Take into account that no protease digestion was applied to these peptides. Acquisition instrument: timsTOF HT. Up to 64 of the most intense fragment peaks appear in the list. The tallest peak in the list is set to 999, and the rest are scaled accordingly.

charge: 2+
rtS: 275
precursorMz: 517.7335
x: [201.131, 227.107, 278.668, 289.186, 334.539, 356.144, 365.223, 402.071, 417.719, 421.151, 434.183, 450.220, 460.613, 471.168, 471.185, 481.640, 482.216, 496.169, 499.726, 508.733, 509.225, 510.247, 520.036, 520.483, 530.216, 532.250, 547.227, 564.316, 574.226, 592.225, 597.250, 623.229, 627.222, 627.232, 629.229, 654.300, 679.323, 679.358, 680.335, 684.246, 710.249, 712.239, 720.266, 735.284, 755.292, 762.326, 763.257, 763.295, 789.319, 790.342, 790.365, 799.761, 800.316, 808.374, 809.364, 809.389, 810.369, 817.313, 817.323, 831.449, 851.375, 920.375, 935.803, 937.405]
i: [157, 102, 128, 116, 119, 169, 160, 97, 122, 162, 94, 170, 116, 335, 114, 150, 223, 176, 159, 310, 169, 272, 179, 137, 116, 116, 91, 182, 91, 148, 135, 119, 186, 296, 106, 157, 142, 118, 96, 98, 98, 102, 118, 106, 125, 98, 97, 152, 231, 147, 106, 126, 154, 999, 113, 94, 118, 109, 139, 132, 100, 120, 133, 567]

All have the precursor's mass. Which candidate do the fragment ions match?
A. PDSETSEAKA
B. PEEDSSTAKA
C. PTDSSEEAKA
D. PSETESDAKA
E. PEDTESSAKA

Selected: B, PEEDSSTAKA. Matched b and y ion counts: 4 for A, 7 for B, 3 for C, 3 for D and 4 for E.

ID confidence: 99%
Peaks accounted for: 289.19 (y3), 679.32 (y7), 808.37 (y8), 937.41 (y9), 356.14 (b3), 471.17 (b4), 817.32 (b8), 790.37 (y8-H2O), 920.38 (y9-NH3), 627.22 (b6-H2O), 789.32 (a8), 508.73 (precursor-H2O++), 509.23 (precursor-NH3++)